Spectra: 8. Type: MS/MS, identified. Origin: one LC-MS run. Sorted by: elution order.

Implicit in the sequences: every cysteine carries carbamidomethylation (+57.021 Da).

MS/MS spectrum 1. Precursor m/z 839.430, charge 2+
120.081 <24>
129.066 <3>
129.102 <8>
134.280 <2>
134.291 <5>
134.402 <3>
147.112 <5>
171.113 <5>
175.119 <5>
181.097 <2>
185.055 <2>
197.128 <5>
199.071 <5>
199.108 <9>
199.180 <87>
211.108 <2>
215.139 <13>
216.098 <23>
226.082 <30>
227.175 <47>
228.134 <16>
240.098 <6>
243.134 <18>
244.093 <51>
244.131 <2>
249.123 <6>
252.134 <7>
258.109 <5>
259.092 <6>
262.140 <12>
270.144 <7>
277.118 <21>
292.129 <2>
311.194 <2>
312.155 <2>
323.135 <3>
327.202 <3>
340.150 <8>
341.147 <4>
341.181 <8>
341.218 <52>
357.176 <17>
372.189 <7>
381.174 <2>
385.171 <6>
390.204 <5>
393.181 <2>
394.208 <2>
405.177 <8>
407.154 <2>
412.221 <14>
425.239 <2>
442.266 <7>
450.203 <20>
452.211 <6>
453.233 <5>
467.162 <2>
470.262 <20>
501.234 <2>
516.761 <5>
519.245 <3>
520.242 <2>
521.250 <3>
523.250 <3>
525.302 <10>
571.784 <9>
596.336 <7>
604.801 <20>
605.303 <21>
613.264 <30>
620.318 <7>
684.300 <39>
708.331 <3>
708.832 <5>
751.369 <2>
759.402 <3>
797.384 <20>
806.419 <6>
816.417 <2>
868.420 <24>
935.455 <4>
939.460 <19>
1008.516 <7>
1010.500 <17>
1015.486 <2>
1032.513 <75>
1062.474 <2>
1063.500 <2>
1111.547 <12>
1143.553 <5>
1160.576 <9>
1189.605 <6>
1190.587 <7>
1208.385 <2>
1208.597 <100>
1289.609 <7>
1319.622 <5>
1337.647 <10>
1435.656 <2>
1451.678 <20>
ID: IINEPTAAAIAYGMDK (99%)
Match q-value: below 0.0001 | Order taken from the database: none
What each peak is: 147.112: y1+ | 262.140: y2+ | 393.181: y3+ | 450.203: y4+ | 613.264: y5+ | 684.300: y6+ | 797.384: y7+ | 868.420: y8+ | 939.460: y9+ | 1010.500: y10+ | 1111.547: y11+ | 1208.597: y12+ | 604.801: y12++ | 1337.647: y13+ | 1451.678: y14+ | 227.175: b2+ | 341.218: b3+ | 470.262: b4+ | 129.102: y1-H2O+ | 244.131: y2-H2O+ | 1190.587: y12-H2O+ | 1319.622: y13-H2O+ | 453.233: b4-NH3+ | 199.180: a2+ | 442.266: a4+ | 171.113: int. PT-CO | 181.097: int. PT-H2O | 199.108: int. PT | 216.098: int. NE-CO | 226.082: int. NE-H2O | 228.134: int. IN | 244.093: int. NE | 252.134: int. PTA-H2O | 270.144: int. PTA | 292.129: int. AYG | 323.135: int. NEP-H2O | 327.202: int. AAAI | 341.147: int. NEP | 341.181: int. PTAA | 357.176: int. INE | 412.221: int. PTAAA | 467.162: int. YGMD | 525.302: int. PTAAAI | 605.303: y12++ isotope

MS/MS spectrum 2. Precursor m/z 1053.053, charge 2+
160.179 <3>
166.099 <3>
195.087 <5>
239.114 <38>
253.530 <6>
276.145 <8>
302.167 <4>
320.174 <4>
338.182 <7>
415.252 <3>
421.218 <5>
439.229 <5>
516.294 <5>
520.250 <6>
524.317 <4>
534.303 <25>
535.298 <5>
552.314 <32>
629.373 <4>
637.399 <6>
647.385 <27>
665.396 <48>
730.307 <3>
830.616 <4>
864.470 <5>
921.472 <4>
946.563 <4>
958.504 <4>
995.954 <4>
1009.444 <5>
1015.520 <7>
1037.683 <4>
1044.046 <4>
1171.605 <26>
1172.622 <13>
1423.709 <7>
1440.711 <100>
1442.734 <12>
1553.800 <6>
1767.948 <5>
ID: HTVTLIPGDGVGPELVNCVK (90%)
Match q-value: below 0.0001 | Order taken from the database: H1-T2, P7-D9, G10-V11, P13-V16, N17-K20
What each peak is: 520.250: y4+ | 958.504: y8+ | 1015.520: y9+ | 1171.605: y11+ | 1440.711: y14+ | 1553.800: y15+ | 1767.948: y17+ | 239.114: b2+ | 338.182: b3+ | 439.229: b4+ | 552.314: b5+ | 665.396: b6+ | 320.174: b3-H2O+ | 421.218: b4-H2O+ | 534.303: b5-H2O+ | 647.385: b6-H2O+ | 921.472: b18-H2O++ | 524.317: a5+ | 637.399: a6+ | 1044.046: precursor-H2O++ | 415.252: int. TVTL

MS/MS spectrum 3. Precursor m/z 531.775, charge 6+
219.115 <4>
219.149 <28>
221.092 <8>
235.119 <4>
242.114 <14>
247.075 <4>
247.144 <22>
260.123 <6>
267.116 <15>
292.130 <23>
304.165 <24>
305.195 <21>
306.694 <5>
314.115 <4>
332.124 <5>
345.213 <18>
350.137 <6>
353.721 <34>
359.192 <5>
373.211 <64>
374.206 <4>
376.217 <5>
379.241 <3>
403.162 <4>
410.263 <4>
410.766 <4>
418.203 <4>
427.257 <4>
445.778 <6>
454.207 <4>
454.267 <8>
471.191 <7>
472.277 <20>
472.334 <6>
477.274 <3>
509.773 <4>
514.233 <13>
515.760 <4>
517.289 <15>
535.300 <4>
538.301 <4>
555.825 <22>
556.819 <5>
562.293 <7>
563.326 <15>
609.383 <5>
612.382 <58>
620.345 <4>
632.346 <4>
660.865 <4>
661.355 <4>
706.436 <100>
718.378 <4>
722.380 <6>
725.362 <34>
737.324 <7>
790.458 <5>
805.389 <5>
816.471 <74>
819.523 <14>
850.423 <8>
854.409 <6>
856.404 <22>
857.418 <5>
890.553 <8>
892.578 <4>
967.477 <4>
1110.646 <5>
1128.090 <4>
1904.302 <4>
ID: TTGIVM(+15.99)DSGDGVSHTVPIYEGYALPHAILR (85%); alternatively something unlisted (15%)
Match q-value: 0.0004 | Order taken from the database: T1-G3, M6-V16, P17-Y19, G21-Y22, H26-R30
What each peak is: 609.383: y5+ | 305.195: y5++ | 706.436: y6+ | 353.721: y6++ | 819.523: y7+ | 410.263: y7++ | 890.553: y8+ | 445.778: y8++ | 1110.646: y10+ | 555.825: y10++ | 620.345: y11++ | 538.301: y14+++ | 260.123: b3+ | 373.211: b4+ | 472.277: b5+ | 345.213: y6-NH3++ | 242.114: b3-H2O+ | 454.267: b5-H2O+ | 221.092: int. GY | 235.119: int. PH | 292.130: int. GYA | 332.124: int. YEG-H2O | 350.137: int. YEG | 374.206: int. PIY

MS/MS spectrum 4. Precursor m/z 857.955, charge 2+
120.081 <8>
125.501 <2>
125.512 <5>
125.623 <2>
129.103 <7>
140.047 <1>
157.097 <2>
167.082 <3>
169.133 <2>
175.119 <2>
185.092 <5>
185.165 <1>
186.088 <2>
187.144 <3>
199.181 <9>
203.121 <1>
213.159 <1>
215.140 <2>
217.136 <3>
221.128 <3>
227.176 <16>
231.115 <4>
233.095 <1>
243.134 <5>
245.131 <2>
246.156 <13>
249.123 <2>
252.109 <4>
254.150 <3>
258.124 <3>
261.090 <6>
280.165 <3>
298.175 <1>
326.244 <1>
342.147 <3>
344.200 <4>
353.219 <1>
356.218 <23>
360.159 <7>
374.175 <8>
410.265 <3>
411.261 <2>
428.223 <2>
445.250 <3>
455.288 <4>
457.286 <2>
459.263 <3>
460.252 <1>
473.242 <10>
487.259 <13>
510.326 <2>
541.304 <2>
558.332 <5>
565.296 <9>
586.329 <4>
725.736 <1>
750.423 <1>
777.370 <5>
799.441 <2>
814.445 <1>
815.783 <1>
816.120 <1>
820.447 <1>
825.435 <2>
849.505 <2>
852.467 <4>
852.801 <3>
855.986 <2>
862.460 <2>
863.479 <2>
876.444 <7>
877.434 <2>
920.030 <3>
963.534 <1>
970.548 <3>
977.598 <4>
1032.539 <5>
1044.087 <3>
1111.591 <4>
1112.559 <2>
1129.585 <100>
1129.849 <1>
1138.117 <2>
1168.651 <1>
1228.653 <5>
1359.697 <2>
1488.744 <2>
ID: LLEMVPGVVSTEVDAR (99%)
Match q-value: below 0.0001 | Order taken from the database: G7-V8, S10-E12, V13-D14
What each peak is: 175.119: y1+ | 246.156: y2+ | 460.252: y4+ | 777.370: y7+ | 876.444: y8+ | 1032.539: y10+ | 1129.585: y11+ | 565.296: y11++ | 1228.653: y12+ | 1359.697: y13+ | 1488.744: y14+ | 227.176: b2+ | 356.218: b3+ | 487.259: b4+ | 586.329: b5+ | 1112.559: y11-NH3+ | 199.181: a2+ | 459.263: a4+ | 558.332: a5+ | 129.103: int. GV-CO | 157.097: int. GV | 203.121: int. MV-CO | 215.140: int. LE-CO | 231.115: int. MV | 233.095: int. EM-CO | 243.134: int. LE | 254.150: int. VPG | 261.090: int. EM | 342.147: int. EMV-H2O | 353.219: int. VPGV | 360.159: int. EMV | 374.175: int. LEM | 473.242: int. LEMV

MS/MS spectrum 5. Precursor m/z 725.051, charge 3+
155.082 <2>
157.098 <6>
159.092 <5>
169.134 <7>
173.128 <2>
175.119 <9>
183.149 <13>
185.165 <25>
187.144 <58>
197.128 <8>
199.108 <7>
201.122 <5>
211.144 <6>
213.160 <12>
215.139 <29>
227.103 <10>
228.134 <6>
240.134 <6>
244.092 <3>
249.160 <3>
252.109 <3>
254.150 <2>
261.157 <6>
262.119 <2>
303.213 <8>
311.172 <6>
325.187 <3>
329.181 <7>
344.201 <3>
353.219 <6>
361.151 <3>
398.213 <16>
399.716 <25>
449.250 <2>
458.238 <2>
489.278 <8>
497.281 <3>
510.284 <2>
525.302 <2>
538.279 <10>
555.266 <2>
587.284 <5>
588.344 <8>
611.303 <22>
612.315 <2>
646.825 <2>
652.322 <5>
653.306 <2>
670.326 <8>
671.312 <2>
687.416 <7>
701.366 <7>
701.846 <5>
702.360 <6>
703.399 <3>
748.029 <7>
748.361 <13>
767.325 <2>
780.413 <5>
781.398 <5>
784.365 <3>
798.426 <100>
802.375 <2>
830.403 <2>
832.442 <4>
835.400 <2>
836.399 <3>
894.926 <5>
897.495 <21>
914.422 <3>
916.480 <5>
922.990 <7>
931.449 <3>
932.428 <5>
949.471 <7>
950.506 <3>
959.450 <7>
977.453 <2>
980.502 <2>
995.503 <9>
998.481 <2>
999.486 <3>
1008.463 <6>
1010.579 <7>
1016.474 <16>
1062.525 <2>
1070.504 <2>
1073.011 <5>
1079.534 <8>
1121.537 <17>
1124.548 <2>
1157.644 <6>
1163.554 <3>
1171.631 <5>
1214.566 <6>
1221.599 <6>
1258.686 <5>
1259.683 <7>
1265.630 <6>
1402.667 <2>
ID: TLNPVFNETFIVPGFVHNK (99%)
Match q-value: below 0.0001 | Order taken from the database: T1-L2, P4-V5, F6-E8, G14-F15, N18-K19
What each peak is: 261.157: y2+ | 398.213: y3+ | 497.281: y4+ | 701.366: y6+ | 798.426: y7+ | 399.716: y7++ | 897.495: y8+ | 449.250: y8++ | 1010.579: y9+ | 1157.644: y10+ | 1258.686: y11+ | 922.990: y16++ | 215.139: b2+ | 329.181: b3+ | 525.302: b5+ | 781.398: y7-NH3+ | 197.128: b2-H2O+ | 311.172: b3-H2O+ | 998.481: b9-H2O+ | 999.486: b9-NH3+ | 187.144: a2+ | 155.082: int. PG | 185.165: int. IV-CO | 213.160: int. IV | 228.134: int. LN | 244.092: int. NE | 252.109: int. HN | 254.150: int. VPG | 262.119: int. FN | 325.187: int. LNP | 458.238: int. NPVF | 538.279: int. PGFVH | 587.284: int. PVFNE | 652.322: int. PGFVHN | 1259.683: y11+ isotope

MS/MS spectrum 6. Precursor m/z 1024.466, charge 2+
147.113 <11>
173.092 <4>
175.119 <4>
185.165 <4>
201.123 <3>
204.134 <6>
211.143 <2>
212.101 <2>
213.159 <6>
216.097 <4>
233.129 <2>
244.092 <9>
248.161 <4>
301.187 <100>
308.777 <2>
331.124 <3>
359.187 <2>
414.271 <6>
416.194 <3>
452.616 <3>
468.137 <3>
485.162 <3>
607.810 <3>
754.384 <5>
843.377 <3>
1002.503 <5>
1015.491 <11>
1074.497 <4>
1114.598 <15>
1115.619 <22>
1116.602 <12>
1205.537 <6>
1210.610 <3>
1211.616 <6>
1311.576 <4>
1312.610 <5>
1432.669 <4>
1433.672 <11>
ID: NEDGSLNLMNWECAIPGK (90%)
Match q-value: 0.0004 | Order taken from the database: N1-E2, D3-L6, N7-L8, N10-A14
What each peak is: 147.113: y1+ | 204.134: y2+ | 301.187: y3+ | 414.271: y4+ | 1074.497: y9+ | 1205.537: y10+ | 1432.669: y12+ | 244.092: b2+ | 843.377: b8+ | 485.162: b5-H2O+ | 216.097: a2+ | 331.124: a3+ | 201.123: int. SL | 211.143: int. IP

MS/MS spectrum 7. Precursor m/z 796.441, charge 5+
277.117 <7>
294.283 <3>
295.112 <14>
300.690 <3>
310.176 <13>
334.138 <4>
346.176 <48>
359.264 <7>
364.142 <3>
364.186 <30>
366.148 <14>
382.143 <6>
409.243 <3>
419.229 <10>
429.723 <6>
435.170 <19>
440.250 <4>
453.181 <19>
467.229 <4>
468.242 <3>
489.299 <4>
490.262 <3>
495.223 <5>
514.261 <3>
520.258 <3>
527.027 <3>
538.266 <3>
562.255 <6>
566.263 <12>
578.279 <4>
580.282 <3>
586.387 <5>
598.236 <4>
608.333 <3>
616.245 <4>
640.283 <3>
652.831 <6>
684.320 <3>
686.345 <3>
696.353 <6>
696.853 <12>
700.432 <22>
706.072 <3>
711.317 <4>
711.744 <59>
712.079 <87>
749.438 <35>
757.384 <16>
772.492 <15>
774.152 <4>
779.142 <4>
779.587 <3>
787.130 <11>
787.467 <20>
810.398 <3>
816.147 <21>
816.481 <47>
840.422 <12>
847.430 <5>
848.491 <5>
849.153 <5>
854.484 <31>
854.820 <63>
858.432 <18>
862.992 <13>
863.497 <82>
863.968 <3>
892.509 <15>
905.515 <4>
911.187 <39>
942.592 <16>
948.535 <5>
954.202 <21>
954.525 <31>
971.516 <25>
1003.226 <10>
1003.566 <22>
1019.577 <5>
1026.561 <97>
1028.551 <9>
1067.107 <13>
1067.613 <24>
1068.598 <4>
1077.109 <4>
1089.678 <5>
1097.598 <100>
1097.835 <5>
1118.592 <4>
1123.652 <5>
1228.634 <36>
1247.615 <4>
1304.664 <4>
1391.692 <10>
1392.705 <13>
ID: KEANASGVTLFEGLDSILPPSRPSGLPLRLPLQDVYK (90%)
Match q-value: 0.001 | Order taken from the database: K1-A5, S6-V8, P19-R22, P23-D34, Y36-K37
What each peak is: 310.176: y2+ | 409.243: y3+ | 848.491: y15++ | 1067.107: y19++ | 711.744: y19+++ | 1123.652: y20++ | 749.438: y20+++ | 787.130: y21+++ | 816.147: y22+++ | 854.484: y23+++ | 911.187: y25+++ | 954.202: y26+++ | 1003.226: y27+++ | 514.261: b5+ | 757.384: b8+ | 858.432: b9+ | 429.723: b9++ | 971.516: b10+ | 1118.592: b11+ | 1247.615: b12+ | 1304.664: b13+ | 652.831: b13++ | 810.398: b16++ | 840.422: b9-H2O+ | 334.138: int. FEG | 712.079: y19+++ isotope | 787.467: y21+++ isotope | 816.481: y22+++ isotope | 854.820: y23+++ isotope | 1003.566: y27+++ isotope | 1067.613: y19++ isotope
Likely interfering peptide: LSYMAYYNNLVLK (2+), giving 359.264: y3+ | 364.186: b3+ | 495.223: b4+ | 566.263: b5+ | 700.432: y6+ | 863.497: y7+ | 1026.561: y8+ | 1097.598: y9+ | 1228.634: y10+

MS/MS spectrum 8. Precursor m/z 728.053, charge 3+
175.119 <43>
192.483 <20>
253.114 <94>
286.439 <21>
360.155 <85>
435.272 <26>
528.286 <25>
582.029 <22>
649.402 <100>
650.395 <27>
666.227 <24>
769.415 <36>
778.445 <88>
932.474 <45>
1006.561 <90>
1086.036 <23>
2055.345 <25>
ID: APTSGIIEYPFDLETIIFR (90%)
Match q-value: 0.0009 | Order taken from the database: A1-E8, P10-F11, D12-L13, T15-I16, I17-F18
What each peak is: 175.119: y1+ | 435.272: y3+ | 649.402: y5+ | 778.445: y6+ | 1006.561: y8+ | 769.415: b8+ | 932.474: b9+ | 360.155: int. PFD

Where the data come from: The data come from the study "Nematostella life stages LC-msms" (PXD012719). The biological source of the sample is Nematostella vectensis. The study compares proteomes, especially toxin abundances, across life stages of the sea anemone Nematostella vectensis. Unfertilized eggs (4 replicates) were re-run separately from other stages to avoid carry-over of abundant adult toxins, and one adult female sample was re-run for comparability with the earlier dataset. Digestion protease: trypsin. Fragment spectra were generated by HCD and measured on Q Exactive.